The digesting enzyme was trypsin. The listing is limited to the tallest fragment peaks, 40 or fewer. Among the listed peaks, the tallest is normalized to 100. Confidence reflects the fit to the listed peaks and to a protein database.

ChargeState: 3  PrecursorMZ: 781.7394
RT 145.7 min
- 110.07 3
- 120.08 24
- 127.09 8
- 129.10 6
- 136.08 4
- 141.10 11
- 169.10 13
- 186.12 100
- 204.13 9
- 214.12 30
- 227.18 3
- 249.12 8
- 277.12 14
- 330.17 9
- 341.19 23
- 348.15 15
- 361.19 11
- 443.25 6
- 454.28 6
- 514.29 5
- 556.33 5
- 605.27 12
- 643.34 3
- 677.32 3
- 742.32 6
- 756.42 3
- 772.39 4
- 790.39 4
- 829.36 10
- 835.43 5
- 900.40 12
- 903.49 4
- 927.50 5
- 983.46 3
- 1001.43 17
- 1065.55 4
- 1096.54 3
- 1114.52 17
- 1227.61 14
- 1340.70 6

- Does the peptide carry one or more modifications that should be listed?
  Yes, it bears trioxidation on C17.

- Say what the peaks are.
  204.13 y2 +GK, 341.19 y3 +H, 454.28 y4 +L, 605.27 y5 +C(+47.98), 742.32 y6 +H, 829.36 y7 +S, 900.40 y8 +A, 1001.43 y9 +T, 1114.52 y10 +L, 1227.61 y11 +I, 1340.70 y12 +I, 835.43 y15++ +SEL, 927.50 y17++ +AL, 1065.55 y19++ +FE, 214.12 b2 +NV, 361.19 b3 +F, 129.10 y1-H2O, 1096.54 y10-H2O, 186.12 a2, 227.18 internal LI, 249.12 internal FE-CO, 277.12 internal FE, 330.17 internal LSE, 348.15 internal FEA, 443.25 internal LSEL, 110.07 Imm-H, 120.08 Imm-F

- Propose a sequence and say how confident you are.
  NVFEALSELIILTASHC(+47.98)LHGK
ID confidence: probable

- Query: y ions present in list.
  y2, y3, y4, y5, y6, y7, y8, y9, y10, y11, y12, y15, y17 and y19.

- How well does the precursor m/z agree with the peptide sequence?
  Calc. m/z 781.7386, error +1.0 ppm.

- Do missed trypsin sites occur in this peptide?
  It has none.

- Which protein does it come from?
  Lanosterol 14-alpha demethylase (Cyp51a1, Q8K0C4), residues 193 to 213.